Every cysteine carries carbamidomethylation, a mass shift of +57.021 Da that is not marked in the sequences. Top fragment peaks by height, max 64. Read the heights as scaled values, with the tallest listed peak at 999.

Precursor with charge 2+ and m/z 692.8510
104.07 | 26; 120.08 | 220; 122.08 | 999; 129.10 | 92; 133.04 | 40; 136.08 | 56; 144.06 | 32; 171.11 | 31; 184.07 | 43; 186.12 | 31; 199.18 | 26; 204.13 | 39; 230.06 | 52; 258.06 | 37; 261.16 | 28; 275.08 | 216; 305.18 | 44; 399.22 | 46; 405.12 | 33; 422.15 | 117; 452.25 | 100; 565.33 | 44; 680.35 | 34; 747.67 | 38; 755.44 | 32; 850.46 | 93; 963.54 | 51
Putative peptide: CNFVAIDIFTGK 45%; alternatively CNFLAVDIFTGK 40%
More than one peptide fits the precursor and some of the fragments.
Observed mass: 1383.687 Da
Annotation for the first candidate:
- 204.13: y2
- 305.18: y3
- 452.25: y4
- 565.33: y5
- 680.35: y6
- 963.54: y9
- 275.08: b2
- 422.15: b3
- 129.10: y1-H2O
- 186.12: y2-H2O
- 258.06: b2-NH3
- 405.12: b3-NH3
- 133.04: a1
- 399.22: int. VAID
- 120.08: imm. F

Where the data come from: Conditions of this sample: organism: marine phytoplankton community (marine metagenome); material: seawater particulate biomass on GFF filter; setting: coastal Antarctic surface ocean, shipboard incubation; treatment: iron + zinc. enzyme=trypsin. MS/MS acquired on Orbitrap Fusion.